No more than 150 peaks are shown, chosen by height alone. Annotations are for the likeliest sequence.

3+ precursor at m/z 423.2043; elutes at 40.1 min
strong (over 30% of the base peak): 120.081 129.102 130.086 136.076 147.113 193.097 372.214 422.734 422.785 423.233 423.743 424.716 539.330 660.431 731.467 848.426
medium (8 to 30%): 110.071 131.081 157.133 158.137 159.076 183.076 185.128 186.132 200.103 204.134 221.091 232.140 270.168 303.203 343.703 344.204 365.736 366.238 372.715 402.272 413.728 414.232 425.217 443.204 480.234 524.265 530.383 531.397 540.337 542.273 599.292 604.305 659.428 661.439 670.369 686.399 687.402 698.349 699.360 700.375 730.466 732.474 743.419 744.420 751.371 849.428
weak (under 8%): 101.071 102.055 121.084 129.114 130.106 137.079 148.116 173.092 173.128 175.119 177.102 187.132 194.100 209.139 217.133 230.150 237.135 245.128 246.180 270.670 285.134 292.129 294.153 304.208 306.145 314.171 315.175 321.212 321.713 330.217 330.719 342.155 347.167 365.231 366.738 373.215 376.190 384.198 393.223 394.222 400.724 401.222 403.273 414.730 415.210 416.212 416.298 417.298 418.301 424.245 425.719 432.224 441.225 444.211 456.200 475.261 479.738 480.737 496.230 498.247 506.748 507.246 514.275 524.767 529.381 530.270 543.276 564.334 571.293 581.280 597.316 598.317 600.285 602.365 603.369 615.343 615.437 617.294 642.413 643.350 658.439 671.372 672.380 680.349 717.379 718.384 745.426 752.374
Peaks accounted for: a2 193.10, immonium F 120.08, immonium Y 136.08, y7 848.43, y7 13C 849.43, y8-17^2 480.23, y2 232.14, b2 221.09, y5 604.31, y6 751.37, y9^2 524.27, y8-18^2 479.74, a2 13C 194.10, y8-17^2 13C 480.74, y6^2 376.19, y4 475.26, immonium Q 101.07, y1 175.12, immonium E 102.06, immonium F 13C 121.08, y6 13C 752.37, immonium Y 13C 137.08, y9^2 13C 524.77, immonium R 129.11, b3 292.13, y3 347.17, int. PFEKD 617.29
Proposed peptide: GYAQPFEKDGR
Confidence: very likely, 90%
Close rivals: none close
PTMs: none
Calculated monoisotopic mass: 1266.5993 Da
Precursor error: -6.5 ppm
Intensity explained: 20%
Backbone bonds with an ion: 9 of 10
Measured neutral mass: 1266.591 Da
Another precursor seems to contribute: TGFHVGVK (2+), giving y1 147.11, b2 159.08, y2 246.18, y3 303.20, b3 306.15, y4 402.27, b4 443.20, y5 539.33, b5 542.27, b6 599.29, y6 686.40, y7 743.42

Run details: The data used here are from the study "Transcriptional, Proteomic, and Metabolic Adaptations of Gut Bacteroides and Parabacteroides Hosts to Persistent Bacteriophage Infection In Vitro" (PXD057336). The protease used was trypsin. Note that the data were acquired on Orbitrap Exploris 480 with HCD fragmentation.